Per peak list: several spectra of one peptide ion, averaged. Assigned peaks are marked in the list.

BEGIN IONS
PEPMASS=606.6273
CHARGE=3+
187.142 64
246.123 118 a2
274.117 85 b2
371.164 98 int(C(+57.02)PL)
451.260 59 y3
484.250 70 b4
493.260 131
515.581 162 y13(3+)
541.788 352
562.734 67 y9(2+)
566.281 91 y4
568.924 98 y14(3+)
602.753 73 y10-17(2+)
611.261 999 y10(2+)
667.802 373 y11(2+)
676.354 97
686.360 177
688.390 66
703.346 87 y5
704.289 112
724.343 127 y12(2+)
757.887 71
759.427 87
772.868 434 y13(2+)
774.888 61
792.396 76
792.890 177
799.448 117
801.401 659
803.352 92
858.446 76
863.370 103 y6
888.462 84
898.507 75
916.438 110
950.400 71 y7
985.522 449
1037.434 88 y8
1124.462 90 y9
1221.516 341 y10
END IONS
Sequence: LC(+57.02)PLLPSSSC(+57.02)HDIYR 0.99
PTMs: carbamidomethylation on C2 and carbamidomethylation on C10 | Cleavages seen: 12 of 14

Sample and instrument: Biological source: Zea mays. Fragmentation | CID.